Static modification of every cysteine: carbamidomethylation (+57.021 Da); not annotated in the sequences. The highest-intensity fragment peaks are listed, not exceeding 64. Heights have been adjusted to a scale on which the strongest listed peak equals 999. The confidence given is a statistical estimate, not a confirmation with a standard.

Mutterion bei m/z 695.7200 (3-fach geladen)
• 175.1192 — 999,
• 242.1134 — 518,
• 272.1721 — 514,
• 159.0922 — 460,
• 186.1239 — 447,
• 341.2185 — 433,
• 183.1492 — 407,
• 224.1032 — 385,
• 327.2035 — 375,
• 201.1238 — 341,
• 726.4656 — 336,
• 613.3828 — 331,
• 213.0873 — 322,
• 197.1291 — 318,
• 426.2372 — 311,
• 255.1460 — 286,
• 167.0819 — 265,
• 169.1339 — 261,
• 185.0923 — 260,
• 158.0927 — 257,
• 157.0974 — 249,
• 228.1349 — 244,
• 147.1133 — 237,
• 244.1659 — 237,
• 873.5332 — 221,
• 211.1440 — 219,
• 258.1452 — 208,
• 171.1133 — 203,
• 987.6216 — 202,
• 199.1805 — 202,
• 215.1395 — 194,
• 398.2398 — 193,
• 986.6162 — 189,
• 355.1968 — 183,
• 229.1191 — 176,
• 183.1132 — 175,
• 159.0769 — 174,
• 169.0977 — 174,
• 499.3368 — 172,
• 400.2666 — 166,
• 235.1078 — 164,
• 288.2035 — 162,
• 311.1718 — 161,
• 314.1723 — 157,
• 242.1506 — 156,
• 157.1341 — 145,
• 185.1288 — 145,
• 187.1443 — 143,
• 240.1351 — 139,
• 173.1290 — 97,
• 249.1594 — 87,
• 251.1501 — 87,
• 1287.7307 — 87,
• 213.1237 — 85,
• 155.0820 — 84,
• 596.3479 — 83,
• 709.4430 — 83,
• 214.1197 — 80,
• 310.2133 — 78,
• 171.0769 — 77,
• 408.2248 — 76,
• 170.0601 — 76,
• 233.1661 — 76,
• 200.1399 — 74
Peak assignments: 175.1192 (y1 +R) | 272.1721 (y2 +P) | 400.2666 (y3 +K) | 499.3368 (y4 +V) | 613.3828 (y5 +N) | 726.4656 (y6 +L) | 873.5332 (y7 +F) | 986.6162 (y8 +L) | 185.0923 (b2 +PS) | 242.1134 (b3 +G) | 355.1968 (b4 +L) | 426.2372 (b5 +A) | 158.0927 (y1-NH3) | 255.1460 (y2-NH3) | 596.3479 (y5-NH3) | 709.4430 (y6-NH3) | 167.0819 (b2-H2O) | 224.1032 (b3-H2O) | 408.2248 (b5-H2O) | 157.0974 (a2) | 214.1197 (a3) | 327.2035 (a4) | 398.2398 (a5) | 157.1341 (int. LA-CO) | 159.0769 (int. SA) | 171.1133 (int. GL) | 173.1290 (int. IS-CO) | 183.1132 (int. IS-H2O) | 185.1288 (int. LA) | 200.1399 (int. LN-CO) | 201.1238 (int. IS) | 228.1349 (int. LN) | 229.1191 (int. DL) | 240.1351 (int. SGL-H2O) | 242.1506 (int. GLA) | 258.1452 (int. SGL) | 987.6216 (y8 isotope)
Top candidate: PSGLAISATGEDLFLNVKPR
Est. probability: 99%
Other possibilities: none
Molecular formula: C93H153N25O29
Precursor mass error: +5.5 ppm
Matched intensity: 62%
Backbone bonds with an ion: 12 of 19
Protein: Fibrocystin (PKHD1, P08F94)
Observed mass: 2084.138 Da

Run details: Sample from Homo sapiens. Conditions of this sample: material: urinary exosomes. The peptides come from proteins digested with trypsin. Peptides were fragmented with HCD.